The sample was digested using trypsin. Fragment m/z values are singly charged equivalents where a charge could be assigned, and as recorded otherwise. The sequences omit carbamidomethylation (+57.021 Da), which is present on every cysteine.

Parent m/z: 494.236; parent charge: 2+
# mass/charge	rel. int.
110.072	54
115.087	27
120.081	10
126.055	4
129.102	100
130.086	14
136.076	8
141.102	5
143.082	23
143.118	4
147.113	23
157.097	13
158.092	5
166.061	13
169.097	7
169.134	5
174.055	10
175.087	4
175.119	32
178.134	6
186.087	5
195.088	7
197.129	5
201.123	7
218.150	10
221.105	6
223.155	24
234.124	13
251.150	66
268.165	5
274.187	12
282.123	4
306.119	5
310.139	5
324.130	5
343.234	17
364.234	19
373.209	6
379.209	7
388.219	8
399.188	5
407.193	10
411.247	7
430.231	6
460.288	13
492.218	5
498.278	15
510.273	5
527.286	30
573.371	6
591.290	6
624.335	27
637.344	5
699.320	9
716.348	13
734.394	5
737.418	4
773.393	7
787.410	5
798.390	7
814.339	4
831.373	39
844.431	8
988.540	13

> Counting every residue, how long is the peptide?
The peptide has 8 residues.

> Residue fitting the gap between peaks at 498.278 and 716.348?
Gap 218.070: tryptophan (W) with dioxidation, residue mass 218.069.

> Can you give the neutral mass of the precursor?
986.457 Da, obtained as 2 × (m/z − 1.00728).

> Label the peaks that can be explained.
  175.119 y1 +R
  274.187 y2 +V
  411.247 y3 +H
  498.278 y4 +S
  716.348 y5 +W(diox)
  831.373 y6 +D
  157.097 b2 +GV
  158.092 y1-NH3
  699.320 y5-NH3
  129.102 a2
  110.072 imm. H

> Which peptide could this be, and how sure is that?
GVDW(diox)SHVR
Probability: 90%

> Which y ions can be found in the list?
y1, y2, y3, y4, y5 and y6.

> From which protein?
non-specific serine/threonine protein kinase (LOC118268232, A0A9R0D365, Spodoptera frugiperda), residues 413 to 420; the same sequence is also encoded elsewhere (other genes: 2).

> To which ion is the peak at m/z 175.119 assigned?
Assignment for m/z 175.119: y1, i.e. the last residue (R), charge 1+.